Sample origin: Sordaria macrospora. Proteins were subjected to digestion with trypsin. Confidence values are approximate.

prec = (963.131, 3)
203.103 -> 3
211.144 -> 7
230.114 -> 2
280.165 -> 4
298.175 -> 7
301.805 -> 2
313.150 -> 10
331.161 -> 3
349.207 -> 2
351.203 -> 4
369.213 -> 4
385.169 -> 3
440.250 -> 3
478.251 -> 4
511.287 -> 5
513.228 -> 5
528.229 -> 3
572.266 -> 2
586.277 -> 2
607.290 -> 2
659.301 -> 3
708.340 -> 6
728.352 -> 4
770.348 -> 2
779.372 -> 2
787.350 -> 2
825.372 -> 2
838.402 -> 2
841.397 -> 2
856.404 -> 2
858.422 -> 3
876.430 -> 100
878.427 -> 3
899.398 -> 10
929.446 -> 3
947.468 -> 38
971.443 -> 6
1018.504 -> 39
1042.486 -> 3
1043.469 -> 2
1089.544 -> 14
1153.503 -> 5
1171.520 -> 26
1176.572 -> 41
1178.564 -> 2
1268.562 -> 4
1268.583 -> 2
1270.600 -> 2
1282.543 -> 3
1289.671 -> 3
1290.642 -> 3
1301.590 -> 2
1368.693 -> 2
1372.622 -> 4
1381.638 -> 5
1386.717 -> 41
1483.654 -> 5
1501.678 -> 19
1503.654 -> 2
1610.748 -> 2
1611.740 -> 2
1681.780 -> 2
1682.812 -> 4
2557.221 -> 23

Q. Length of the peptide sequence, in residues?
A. 28 residues.

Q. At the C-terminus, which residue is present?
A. K = lysine.

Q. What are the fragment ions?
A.
349.207 y3
478.251 y4
607.290 y5
708.340 y6
779.372 y7
876.430 y8
947.468 y9
1018.504 y10
1089.544 y11
1176.572 y12
1289.671 y13
1386.717 y14
2557.221 y25
203.103 b2
331.161 b3
586.277 b6
1301.590 b12
1372.622 b13
1501.678 b14
856.404 b16++
858.422 y8-H2O
929.446 y9-H2O
1368.693 y14-H2O
1178.564 y23-NH3++
1270.600 y25-NH3++
313.150 b3-H2O
825.372 b8-H2O
1483.654 b14-H2O
211.144 internal PL
230.114 internal TQ
280.165 internal PLS-H2O
298.175 internal PLS
369.213 internal PLSA
385.169 internal PSAE
440.250 internal PLSAA
511.287 internal PLSAAA
513.228 internal PSAEQ
528.229 internal PATEE

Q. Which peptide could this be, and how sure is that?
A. TTQPSAEQSKQDAEPLSAAAPATEETTK (99%)

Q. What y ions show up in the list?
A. y3, y4, y5, y6, y7, y8, y9, y10, y11, y12, y13, y14 and y25.

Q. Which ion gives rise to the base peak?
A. The peak at m/z 876.430 comes from y8, that is, the last 8 residues (PATEETTK), charge 1+.

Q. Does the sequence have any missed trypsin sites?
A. 1, C-terminal to K10.

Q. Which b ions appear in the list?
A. b2, b3, b6, b12, b13, b14 and b16.